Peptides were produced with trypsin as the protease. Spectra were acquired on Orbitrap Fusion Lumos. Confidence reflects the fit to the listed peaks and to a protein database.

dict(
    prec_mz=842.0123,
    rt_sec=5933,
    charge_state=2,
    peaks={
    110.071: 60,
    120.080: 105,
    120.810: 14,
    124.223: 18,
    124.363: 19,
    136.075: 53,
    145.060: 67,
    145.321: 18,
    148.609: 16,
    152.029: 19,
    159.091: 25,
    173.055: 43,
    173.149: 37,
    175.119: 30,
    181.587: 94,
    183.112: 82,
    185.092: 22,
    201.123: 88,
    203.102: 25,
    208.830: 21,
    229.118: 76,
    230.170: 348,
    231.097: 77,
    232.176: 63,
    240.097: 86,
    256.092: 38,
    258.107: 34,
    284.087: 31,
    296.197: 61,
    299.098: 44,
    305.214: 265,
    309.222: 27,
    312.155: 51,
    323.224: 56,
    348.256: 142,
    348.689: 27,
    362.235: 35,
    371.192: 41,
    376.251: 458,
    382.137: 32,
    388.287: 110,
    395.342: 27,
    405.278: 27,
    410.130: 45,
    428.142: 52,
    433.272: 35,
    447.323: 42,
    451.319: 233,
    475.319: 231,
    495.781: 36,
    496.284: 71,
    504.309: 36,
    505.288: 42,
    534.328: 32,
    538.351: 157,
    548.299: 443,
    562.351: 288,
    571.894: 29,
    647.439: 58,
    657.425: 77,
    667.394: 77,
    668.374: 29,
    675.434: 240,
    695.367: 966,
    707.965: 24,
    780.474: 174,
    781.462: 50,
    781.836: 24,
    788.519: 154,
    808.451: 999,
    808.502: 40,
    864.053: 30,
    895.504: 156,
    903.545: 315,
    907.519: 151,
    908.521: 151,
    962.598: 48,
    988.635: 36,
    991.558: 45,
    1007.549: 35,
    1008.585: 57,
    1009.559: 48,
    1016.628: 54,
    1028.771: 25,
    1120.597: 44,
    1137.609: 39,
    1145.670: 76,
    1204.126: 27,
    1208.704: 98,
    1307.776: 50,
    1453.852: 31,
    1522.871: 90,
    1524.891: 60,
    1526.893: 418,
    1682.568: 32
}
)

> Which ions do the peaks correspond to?
451.32 (y1 +K[+304.2071]); 538.35 (y2 +S); 667.39 (y3 +E); 780.47 (y4 +L); 895.50 (y5 +D); 1008.59 (y6 +I); 1208.70 (y8 +SL); 1307.78 (y9 +V); 376.25 (b1 +[+304.2071]-A); 475.32 (b2 +V); 562.35 (b3 +S); 675.43 (b4 +L); 788.52 (b5 +I); 903.55 (b6 +D); 1016.63 (b7 +L); 1145.67 (b8 +E); 991.56 (y6-NH3); 496.28 (y6-NH3^2+); 657.43 (b4-H2O); 348.26 (a1); 447.32 (a2); 647.44 (a4); 988.64 (a7); 305.21 (whole tag)

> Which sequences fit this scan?
[+304.2071]-AVSLIDLESK[+304.2071] - 0.99

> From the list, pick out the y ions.
y1, y2, y3, y4, y5, y6, y8 and y9.

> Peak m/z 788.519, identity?
The annotation at m/z 788.519 is b5, which stands for the first 5 residues (AVSLI), charge 1+.

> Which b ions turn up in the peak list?
b1, b2, b3, b4, b5, b6, b7 and b8.

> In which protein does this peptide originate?
Epidermal growth factor receptor kinase substrate 8 (Eps8, Q08509), residues 113 to 122.